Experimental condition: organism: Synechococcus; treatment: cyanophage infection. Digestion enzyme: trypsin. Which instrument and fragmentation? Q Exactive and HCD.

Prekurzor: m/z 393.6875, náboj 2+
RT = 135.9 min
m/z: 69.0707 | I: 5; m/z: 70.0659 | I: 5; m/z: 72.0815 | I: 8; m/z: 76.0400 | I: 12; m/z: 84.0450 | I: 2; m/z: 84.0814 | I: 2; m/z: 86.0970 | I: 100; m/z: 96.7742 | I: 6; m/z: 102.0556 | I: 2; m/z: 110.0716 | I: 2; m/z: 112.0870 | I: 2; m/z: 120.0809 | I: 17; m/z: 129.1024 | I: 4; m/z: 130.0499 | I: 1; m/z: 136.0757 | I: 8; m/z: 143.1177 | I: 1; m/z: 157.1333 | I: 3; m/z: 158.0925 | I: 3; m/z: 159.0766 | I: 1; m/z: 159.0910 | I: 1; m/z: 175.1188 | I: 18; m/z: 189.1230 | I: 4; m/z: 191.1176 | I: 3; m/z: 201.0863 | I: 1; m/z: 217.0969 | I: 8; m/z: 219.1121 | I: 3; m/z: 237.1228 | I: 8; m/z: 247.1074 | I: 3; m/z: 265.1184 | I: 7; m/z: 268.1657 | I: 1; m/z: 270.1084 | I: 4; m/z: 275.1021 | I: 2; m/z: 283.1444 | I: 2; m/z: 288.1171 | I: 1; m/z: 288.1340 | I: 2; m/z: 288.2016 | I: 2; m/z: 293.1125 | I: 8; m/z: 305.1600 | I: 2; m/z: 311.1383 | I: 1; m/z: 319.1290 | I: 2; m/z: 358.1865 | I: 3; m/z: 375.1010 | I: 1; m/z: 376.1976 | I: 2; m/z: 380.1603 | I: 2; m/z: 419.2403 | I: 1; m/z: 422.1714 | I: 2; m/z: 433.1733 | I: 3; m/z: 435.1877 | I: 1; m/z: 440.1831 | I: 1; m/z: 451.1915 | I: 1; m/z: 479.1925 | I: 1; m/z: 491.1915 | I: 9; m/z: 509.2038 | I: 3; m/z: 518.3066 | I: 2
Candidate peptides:
1. EYFSAIG, 0.70
Ion assignments:
76.0400: y1
84.0450: imm. E-H2O
86.0970: imm. L/I
102.0556: a1
120.0809: imm. F
136.0757: imm. Y
159.0766: internal-SA
189.1230: y2
265.1184: a2
275.1021: b2-H2O
283.1444: internal-YF-CO
293.1125: b2
311.1383: internal-YF
422.1714: b3-H2O
440.1831: b3
509.2038: b4-H2O